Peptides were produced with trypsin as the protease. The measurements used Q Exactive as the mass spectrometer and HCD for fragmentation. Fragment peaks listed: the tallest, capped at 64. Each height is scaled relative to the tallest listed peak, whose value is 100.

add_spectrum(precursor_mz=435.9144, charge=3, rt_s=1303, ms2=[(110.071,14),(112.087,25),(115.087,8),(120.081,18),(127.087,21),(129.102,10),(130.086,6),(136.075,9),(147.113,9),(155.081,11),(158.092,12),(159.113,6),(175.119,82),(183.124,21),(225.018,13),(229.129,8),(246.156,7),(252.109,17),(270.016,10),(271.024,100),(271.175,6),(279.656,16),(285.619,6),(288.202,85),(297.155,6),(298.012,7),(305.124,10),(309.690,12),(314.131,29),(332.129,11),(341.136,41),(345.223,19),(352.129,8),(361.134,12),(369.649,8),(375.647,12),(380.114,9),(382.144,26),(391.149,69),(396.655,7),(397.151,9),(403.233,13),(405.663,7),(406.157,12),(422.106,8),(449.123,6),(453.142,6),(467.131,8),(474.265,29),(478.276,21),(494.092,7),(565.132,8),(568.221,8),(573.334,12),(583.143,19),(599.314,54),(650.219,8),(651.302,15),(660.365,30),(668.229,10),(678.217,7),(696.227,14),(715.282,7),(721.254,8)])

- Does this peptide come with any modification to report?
  Negative.

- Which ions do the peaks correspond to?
  110.071 H immonium | 112.087 R-NH3 immonium | 158.092 y1-NH3 | 175.119 y1 | 229.129 y2-NH3 | 246.156 y2 | 279.656 b5-NH3^2+ | 345.223 y3 | 474.265 y4 | 478.276 b4 | 573.334 y5 | 660.365 y6

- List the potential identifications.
  - LLHNPASVEVAR (prob. 99%)

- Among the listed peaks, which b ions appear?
  b4.